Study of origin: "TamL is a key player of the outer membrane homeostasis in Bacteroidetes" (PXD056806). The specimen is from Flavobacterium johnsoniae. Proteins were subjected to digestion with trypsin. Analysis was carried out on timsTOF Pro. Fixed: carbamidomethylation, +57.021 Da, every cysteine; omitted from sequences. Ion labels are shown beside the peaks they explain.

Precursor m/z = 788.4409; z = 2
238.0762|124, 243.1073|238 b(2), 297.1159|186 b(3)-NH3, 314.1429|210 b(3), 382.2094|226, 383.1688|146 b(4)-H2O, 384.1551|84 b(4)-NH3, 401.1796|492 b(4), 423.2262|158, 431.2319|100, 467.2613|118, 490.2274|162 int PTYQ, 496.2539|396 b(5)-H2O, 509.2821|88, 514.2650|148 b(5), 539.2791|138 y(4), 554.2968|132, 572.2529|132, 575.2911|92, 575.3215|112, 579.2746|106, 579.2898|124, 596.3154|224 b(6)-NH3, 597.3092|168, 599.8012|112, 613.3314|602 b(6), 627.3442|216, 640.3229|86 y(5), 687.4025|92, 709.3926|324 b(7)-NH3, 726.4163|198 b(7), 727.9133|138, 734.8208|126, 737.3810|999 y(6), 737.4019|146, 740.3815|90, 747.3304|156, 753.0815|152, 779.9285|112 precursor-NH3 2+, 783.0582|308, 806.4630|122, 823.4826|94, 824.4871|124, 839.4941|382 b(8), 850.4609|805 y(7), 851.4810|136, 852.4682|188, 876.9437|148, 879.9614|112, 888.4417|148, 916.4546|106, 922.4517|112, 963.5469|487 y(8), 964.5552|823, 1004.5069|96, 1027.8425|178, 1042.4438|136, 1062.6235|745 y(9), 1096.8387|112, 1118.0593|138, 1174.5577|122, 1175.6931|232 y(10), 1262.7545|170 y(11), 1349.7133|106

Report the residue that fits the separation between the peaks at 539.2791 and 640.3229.
The gap equals 101.0438 and corresponds to threonine (T), which has a residue mass of 101.0477.

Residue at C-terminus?
Residue: lysine (K).

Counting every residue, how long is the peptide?
Number of residues: 14.

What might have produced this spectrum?
NQASLVILPTYQTK
Confidence in the match: 0.99